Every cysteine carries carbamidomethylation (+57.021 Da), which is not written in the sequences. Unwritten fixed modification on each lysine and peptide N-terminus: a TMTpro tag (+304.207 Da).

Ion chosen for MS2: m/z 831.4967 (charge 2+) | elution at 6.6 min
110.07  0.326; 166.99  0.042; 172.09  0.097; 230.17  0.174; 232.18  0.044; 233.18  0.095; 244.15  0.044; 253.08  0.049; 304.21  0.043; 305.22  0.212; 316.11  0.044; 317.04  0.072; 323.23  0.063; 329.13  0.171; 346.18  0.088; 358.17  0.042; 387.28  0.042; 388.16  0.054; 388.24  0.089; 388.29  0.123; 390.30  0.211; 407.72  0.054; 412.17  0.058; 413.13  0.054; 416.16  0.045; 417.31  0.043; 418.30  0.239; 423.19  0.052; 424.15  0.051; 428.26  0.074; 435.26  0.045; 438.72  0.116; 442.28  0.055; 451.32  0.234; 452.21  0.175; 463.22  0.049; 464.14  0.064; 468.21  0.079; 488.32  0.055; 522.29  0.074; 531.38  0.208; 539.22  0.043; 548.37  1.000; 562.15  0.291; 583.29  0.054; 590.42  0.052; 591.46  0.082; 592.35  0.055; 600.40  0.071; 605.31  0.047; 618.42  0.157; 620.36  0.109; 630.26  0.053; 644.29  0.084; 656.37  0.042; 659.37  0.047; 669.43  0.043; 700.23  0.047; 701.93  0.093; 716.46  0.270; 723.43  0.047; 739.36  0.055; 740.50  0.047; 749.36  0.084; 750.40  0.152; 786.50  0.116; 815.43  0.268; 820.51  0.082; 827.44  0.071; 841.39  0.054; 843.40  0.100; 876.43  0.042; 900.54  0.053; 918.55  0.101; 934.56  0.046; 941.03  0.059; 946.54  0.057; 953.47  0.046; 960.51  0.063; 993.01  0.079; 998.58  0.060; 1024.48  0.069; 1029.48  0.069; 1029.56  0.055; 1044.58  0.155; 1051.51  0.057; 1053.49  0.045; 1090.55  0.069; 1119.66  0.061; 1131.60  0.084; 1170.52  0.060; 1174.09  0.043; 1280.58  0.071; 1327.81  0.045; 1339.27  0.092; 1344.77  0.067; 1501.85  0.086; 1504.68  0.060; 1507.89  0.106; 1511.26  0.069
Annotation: 451.32 (y(1)+ +K); 548.37 (y(2)+ +P); 716.46 (y(4)+ +PA); 1044.58 (y(7)+ +PAC); 1131.60 (y(8)+ +S); 418.30 (b(1)+ +L); 531.38 (b(2)+ +L); 618.42 (b(3)+ +S); 786.50 (b(5)+ +PA); 946.54 (b(6)+ +C); 600.40 (b(3)-H2O+); 390.30 (a(1)+); 590.42 (a(3)+); 329.13 (internal PAC); 416.16 (internal SPAC); 305.22 (tag ion)
Proposed peptide: LLSPACPAPK, probability 0.99
Matched intensity: 34%
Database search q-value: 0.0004
Protein match: Serine/threonine-protein phosphatase 6 regulatory subunit 2 (PPP6R2, O75170)
Taxon: Homo sapiens
Measured neutral mass: 1660.979 Da
Stretches of unproven order: P4-A5, P7-A8

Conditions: The sample was sourced from Homo sapiens. Recorded for this sample: run type: fraction series; material: spinal cord tissue; extract: high-pH reversed-phase peptide fraction; fraction: 28. The digest was prepared with trypsin. Measured on Orbitrap Astral (HCD).